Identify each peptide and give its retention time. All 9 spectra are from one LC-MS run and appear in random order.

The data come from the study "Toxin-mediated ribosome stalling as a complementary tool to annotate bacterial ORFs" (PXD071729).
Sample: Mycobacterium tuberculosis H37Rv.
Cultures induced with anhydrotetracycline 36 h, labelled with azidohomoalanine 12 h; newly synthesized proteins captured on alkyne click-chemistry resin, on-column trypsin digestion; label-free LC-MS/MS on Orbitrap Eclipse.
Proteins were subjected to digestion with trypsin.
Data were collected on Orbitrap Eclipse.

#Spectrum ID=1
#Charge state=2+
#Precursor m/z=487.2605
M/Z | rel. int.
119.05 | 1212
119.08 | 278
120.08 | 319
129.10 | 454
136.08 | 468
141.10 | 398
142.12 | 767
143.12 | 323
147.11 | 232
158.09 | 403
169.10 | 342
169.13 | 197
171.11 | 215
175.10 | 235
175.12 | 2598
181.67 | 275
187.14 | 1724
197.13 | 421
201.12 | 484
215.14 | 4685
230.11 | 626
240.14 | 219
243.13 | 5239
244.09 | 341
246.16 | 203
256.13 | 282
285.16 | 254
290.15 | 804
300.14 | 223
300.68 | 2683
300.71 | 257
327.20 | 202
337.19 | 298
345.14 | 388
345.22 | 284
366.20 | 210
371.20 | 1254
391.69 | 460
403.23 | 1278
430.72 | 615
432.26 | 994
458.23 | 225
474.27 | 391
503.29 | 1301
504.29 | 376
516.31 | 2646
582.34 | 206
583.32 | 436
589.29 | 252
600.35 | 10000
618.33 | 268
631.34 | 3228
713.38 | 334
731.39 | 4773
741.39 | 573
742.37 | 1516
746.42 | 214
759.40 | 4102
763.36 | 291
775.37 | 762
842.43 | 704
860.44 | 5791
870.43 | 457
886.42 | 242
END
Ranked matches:
#1 IEMPASVAR (99%)
Annotated peaks: 600.35 -> y6, 243.13 -> b2, 731.39 -> y7, 215.14 -> a2, 300.68 -> y6++, 175.12 -> y1, 503.29 -> y5, 432.26 -> y4, 430.72 -> y8++, 583.32 -> y6-NH3, 158.09 -> y1-NH3, 141.10 -> internal PA-CO, 169.10 -> internal PA, 713.38 -> y7-H2O, 143.12 -> internal VA-CO, 345.22 -> y3, 256.13 -> internal PAS, 300.14 -> internal MPA, 171.11 -> internal VA, 366.20 -> y7++, 582.34 -> y6-H2O, 246.16 -> y2
Likely also present: ITQDLLDR, charge 2, m/z 487.27; its peaks: 290.15 -> y2, 403.23 -> y3, 458.23 -> b4, 516.31 -> y4, 631.34 -> y5, 759.40 -> y6
Eluted at 56.7 min

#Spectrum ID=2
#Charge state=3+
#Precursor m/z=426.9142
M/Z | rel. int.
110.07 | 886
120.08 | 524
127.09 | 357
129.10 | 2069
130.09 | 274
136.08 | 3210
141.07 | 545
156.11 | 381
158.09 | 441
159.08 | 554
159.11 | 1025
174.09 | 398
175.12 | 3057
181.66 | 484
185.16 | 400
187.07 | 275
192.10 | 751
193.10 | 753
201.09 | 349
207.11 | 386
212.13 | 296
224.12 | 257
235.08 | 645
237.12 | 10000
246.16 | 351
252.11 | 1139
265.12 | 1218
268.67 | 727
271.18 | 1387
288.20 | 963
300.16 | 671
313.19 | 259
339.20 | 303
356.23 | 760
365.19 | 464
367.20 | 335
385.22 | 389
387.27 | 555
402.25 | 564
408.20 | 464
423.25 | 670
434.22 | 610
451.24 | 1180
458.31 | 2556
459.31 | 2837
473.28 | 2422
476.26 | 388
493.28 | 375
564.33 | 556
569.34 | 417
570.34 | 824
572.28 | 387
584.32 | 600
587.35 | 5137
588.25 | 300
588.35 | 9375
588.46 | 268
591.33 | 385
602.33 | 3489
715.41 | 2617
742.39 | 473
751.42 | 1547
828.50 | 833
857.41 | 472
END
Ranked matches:
#1 AKNHLLEANLR (99%)
Annotated peaks: 602.33 -> y5, 175.12 -> y1, 715.41 -> y6, 473.28 -> y4, 271.18 -> y2-NH3, 451.24 -> b4, 288.20 -> y2, 110.07 -> imm H, 828.50 -> y7, 423.25 -> a4, 434.22 -> b4-NH3, 584.32 -> y5-H2O, 402.25 -> y3, 564.33 -> b5, 365.19 -> internal NHL, 158.09 -> y1-NH3, 385.22 -> y3-NH3, 493.28 -> internal HLLE
Eluted at 44.7 min

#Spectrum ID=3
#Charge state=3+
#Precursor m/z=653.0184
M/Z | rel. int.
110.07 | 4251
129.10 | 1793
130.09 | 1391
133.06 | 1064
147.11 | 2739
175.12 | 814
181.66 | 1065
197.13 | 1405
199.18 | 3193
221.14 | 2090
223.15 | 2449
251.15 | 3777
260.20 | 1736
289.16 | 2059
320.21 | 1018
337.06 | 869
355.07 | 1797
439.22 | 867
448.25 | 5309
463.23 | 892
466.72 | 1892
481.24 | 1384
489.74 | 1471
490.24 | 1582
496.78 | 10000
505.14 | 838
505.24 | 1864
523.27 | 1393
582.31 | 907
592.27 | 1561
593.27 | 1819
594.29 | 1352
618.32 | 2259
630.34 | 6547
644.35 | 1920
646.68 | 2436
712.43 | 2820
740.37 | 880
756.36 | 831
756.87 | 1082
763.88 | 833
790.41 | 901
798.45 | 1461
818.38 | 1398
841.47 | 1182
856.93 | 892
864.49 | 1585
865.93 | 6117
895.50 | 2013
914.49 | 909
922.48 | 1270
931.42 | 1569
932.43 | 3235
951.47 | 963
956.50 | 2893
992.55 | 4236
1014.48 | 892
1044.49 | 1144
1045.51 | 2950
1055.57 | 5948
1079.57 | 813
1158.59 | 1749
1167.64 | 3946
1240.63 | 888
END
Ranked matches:
#1 LISQRPTLSEDVLTDNR (99%)
Annotated peaks: 865.93 -> y15++, 199.18 -> a2, 618.32 -> y5, 289.16 -> y2, 505.24 -> y4, 481.24 -> y8++, 922.48 -> y16++, 856.93 -> y15-H2O++, 175.12 -> y1
Eluted at 71.5 min

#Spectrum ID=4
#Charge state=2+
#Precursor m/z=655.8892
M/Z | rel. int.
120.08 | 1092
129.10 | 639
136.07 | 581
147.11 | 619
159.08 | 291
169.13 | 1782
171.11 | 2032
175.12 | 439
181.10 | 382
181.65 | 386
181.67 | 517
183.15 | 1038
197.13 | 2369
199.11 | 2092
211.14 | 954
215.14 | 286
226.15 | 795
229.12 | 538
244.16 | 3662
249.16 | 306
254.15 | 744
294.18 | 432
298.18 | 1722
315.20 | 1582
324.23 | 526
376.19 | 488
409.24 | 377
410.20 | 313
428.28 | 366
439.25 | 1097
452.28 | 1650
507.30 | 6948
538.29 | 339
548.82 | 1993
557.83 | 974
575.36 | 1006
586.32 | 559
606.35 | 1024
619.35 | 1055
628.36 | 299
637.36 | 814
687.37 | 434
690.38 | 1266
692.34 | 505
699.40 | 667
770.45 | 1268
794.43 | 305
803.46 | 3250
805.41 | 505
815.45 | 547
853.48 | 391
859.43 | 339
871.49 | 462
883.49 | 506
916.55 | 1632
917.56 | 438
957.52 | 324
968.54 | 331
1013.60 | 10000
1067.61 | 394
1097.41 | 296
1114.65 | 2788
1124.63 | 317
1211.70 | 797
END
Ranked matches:
#1 VPTPLLDFIAPK (99%)
Annotated peaks: 1013.60 -> y9, 507.30 -> y9++, 244.16 -> y2, 803.46 -> y7, 1114.65 -> y10, 197.13 -> b2, 199.11 -> internal PT, 171.11 -> internal PT-CO, 548.82 -> y10-H2O++, 169.13 -> a2, 298.18 -> b3, 916.55 -> y8, 315.20 -> y3, 690.38 -> y6, 439.25 -> internal PLLD, 120.08 -> imm F, 183.15 -> internal PL-CO, 606.35 -> y11++, 575.36 -> y5, 557.83 -> y10++, 211.14 -> internal PL, 637.36 -> internal PTPLLD, 1211.70 -> y11, 226.15 -> y2-H2O, 699.40 -> internal PLLDFI, 129.10 -> y1-H2O, 147.11 -> y1, 586.32 -> internal PLLDF, 229.12 -> internal LD, 324.23 -> internal PLL, 883.49 -> b8, 376.19 -> internal LDF, 1067.61 -> b10, 181.10 -> internal PT-H2O, 409.24 -> internal PTPL, 428.28 -> y4
Eluted at 107.3 min

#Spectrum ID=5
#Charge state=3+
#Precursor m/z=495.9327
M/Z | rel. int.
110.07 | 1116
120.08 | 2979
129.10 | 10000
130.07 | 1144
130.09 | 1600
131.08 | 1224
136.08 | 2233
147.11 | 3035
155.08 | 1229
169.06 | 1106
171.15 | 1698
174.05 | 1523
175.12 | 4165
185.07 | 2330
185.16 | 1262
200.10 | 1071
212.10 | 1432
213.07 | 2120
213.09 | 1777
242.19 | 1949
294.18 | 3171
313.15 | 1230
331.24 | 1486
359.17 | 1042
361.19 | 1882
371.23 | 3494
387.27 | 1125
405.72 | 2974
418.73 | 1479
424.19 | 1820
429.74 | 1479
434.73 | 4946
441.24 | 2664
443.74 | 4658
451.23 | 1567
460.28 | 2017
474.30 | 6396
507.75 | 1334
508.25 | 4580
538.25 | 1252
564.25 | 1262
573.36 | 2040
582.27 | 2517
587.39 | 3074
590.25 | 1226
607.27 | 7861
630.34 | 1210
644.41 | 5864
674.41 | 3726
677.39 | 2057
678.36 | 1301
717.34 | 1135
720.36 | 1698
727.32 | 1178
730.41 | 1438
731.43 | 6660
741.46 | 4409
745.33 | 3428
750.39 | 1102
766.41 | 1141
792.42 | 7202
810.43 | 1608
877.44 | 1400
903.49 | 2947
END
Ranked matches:
#1 SAAGHSAYPGLSVLR (99%)
Annotated peaks: 474.30 -> y4, 644.41 -> y6, 741.46 -> y7, 175.12 -> y1, 371.23 -> y7++, 745.33 -> b8, 587.39 -> y5, 582.27 -> b7, 136.08 -> imm Y, 424.19 -> b5, 212.10 -> b3-H2O, 564.25 -> b7-H2O, 131.08 -> a2, 727.32 -> b8-H2O, 387.27 -> y3, 110.07 -> imm H, 200.10 -> internal AAG
Eluted at 70.4 min

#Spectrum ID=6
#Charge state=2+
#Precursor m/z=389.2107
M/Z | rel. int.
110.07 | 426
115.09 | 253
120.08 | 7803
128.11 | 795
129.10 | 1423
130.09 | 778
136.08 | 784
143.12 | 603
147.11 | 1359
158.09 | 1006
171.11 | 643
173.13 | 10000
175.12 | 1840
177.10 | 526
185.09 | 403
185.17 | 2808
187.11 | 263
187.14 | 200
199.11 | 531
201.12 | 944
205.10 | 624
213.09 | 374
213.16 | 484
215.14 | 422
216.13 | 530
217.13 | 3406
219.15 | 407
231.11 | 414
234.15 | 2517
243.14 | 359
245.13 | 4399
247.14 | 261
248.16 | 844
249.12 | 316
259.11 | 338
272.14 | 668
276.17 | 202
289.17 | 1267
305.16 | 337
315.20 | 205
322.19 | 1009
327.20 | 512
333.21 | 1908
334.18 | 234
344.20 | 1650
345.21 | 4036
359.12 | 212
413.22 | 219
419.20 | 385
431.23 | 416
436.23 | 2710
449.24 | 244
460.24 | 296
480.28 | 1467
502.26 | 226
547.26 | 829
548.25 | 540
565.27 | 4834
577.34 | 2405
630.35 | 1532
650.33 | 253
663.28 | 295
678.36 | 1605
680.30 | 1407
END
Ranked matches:
#1 FGLDPTK (99%)
Annotated peaks: 120.08 -> imm F, 345.21 -> y3, 630.35 -> y6, 129.10 -> y1-H2O, 147.11 -> y1, 248.16 -> y2, 130.09 -> y1-NH3, 205.10 -> b2, 177.10 -> a2, 327.20 -> y3-H2O, 460.24 -> y4
Eluted at 52.8 min

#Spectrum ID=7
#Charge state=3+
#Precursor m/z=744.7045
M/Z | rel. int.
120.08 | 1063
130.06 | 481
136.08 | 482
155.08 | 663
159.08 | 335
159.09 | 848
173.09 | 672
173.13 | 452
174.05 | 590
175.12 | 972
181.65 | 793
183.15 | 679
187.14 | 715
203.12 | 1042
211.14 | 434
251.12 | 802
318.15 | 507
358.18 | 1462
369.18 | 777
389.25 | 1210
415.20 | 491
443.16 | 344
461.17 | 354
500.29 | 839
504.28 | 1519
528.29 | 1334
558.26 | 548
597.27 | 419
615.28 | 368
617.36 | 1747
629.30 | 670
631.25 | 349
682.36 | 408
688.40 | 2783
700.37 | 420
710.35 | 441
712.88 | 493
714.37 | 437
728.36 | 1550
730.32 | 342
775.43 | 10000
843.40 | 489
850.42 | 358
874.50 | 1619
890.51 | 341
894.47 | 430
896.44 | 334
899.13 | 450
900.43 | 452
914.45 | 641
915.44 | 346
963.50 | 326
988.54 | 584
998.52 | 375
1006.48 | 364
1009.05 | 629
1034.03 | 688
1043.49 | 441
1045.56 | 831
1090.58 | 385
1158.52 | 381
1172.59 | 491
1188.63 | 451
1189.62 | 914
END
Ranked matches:
#1 EAPLM[+15.9949]GIWEGSGNVSALDTLR (99%)
Annotated peaks: 775.43 -> y7, 688.40 -> y6, 617.36 -> y5, 874.50 -> y8, 728.36 -> b7, 504.28 -> y4, 358.18 -> internal PLM[+15.9949], 528.29 -> internal PLM[+15.9949]GI, 389.25 -> y3, 175.12 -> y1, 1189.62 -> y12, 159.09 -> imm W, 1045.56 -> y10, 183.15 -> internal PL-CO, 173.09 -> a2, 914.45 -> b8, 988.54 -> y9, 558.26 -> b5, 318.15 -> internal LM[+15.9949]G, 1172.59 -> y12-NH3, 710.35 -> b7-H2O, 1043.49 -> b9, 714.37 -> internal PLM[+15.9949]GIW, 211.14 -> internal PL, 700.37 -> a7, 597.27 -> b6-H2O, 615.28 -> b6, 159.08 -> internal SA, 896.44 -> b8-H2O
Eluted at 103.0 min

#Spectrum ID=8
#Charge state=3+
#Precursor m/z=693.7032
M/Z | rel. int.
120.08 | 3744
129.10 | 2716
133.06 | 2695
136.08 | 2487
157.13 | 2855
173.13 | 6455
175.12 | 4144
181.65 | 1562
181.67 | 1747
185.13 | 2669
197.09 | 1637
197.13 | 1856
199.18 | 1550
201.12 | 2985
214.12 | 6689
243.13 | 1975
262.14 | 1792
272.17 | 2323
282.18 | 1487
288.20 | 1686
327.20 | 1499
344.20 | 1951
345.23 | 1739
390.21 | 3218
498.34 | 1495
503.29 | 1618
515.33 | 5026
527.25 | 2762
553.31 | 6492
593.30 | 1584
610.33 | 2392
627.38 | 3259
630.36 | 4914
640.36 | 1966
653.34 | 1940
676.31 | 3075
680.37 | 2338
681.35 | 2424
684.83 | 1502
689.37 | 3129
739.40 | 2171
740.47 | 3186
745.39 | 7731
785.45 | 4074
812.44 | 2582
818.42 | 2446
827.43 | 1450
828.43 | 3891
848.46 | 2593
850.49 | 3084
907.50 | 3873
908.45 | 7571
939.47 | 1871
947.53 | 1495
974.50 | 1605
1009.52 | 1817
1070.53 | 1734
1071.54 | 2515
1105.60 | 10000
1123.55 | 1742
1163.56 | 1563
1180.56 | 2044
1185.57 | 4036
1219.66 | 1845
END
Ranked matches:
#1 VNLEFVSANPTGPIHIGGTR (99%)
Annotated peaks: 1105.60 -> y11, 214.12 -> b2, 553.31 -> y11++, 175.12 -> y1, 907.50 -> y9, 120.08 -> imm F, 390.21 -> y4, 689.37 -> y14++, 850.49 -> y8, 812.44 -> y16++, 1071.54 -> b10, 610.33 -> y12++, 680.37 -> y14-H2O++, 640.36 -> y6, 1219.66 -> y12, 197.09 -> b2-NH3, 503.29 -> y5, 974.50 -> b9, 327.20 -> b3
Likely also present: LAEKPFVLGNTYDDGLGIR, charge 3, m/z 693.37; its peaks: 185.13 -> b2, 288.20 -> y2, 345.23 -> y3, 515.33 -> y5, 630.36 -> y6, 745.39 -> y7, 785.45 -> b7, 908.45 -> y8, 1180.56 -> y11
Eluted at 92.4 min

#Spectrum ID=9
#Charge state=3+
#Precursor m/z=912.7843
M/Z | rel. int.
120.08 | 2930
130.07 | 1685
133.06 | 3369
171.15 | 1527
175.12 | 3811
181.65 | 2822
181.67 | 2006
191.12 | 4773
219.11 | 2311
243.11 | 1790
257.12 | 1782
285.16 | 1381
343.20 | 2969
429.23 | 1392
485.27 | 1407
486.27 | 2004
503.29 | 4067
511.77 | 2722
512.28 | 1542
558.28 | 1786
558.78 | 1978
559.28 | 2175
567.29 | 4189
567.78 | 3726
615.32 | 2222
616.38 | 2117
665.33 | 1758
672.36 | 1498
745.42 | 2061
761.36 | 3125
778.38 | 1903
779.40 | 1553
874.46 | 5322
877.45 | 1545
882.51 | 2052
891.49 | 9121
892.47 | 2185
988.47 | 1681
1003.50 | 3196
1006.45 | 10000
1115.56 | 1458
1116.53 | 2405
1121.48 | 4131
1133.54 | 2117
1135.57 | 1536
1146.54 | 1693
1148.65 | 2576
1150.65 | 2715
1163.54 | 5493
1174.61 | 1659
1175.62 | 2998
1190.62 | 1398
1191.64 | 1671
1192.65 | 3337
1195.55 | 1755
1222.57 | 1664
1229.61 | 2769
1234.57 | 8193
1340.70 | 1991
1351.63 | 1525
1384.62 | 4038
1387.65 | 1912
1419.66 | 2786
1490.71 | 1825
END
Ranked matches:
#1 QGAAEHALINQLAGQAC[+57.0215]EEELGGTLR (99%)
Annotated peaks: 891.49 -> b9, 1234.57 -> y11, 1163.54 -> y10, 874.46 -> y8, 567.29 -> b11++, 503.29 -> y5, 175.12 -> y1, 1003.50 -> y9, 761.36 -> b8-NH3, 1419.66 -> y13, 1229.61 -> b12-NH3, 1116.53 -> b11-NH3, 615.32 -> b12-NH3++, 559.28 -> b11-NH3++ isotope, 616.38 -> y6, 745.42 -> y7, 486.27 -> y5-NH3, 558.78 -> b11-NH3++, 778.38 -> b8, 1490.71 -> y14, 243.11 -> internal NQ, 558.28 -> b11-H2O++, 257.12 -> b3, 988.47 -> b10-NH3, 1115.56 -> b11-H2O
Eluted at 92.8 min